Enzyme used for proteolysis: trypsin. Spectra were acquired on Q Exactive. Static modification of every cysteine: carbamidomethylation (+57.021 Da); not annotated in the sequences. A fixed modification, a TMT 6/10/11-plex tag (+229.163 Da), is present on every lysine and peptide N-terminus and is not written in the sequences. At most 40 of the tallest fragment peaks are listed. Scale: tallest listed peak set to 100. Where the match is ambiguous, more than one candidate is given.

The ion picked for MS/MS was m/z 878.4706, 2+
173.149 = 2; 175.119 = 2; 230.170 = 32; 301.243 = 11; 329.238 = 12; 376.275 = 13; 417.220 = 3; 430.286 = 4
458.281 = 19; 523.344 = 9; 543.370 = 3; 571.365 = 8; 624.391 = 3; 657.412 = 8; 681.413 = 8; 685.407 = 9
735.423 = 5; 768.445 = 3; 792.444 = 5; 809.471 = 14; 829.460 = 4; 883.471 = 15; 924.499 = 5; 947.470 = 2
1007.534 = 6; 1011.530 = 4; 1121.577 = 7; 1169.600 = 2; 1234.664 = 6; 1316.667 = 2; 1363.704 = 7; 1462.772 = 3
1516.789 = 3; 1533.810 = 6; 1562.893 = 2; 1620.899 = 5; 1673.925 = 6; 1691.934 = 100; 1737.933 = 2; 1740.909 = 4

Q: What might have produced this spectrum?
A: {"VELNM(+15.99)DQGTFK": 0.99}

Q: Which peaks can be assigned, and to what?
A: 376.275 [y1], 523.344 [y2], 624.391 [y3], 681.413 [y4], 809.471 [y5], 924.499 [y6], 329.238 [b1], 458.281 [b2], 571.365 [b3], 685.407 [b4], 947.470 [b6], 792.444 [y5-NH3], 1007.534 [y7-CH4SO], 1121.577 [y8-CH4SO], 1234.664 [y9-CH4SO], 1363.704 [y10-CH4SO], 768.445 [b5-CH4SO], 883.471 [b6-CH4SO], 1011.530 [b7-CH4SO], 1169.600 [b9-CH4SO], 1316.667 [b10-CH4SO], 301.243 [a1], 430.286 [a2], 543.370 [a3], 657.412 [a4], 230.170 [cleaved tag]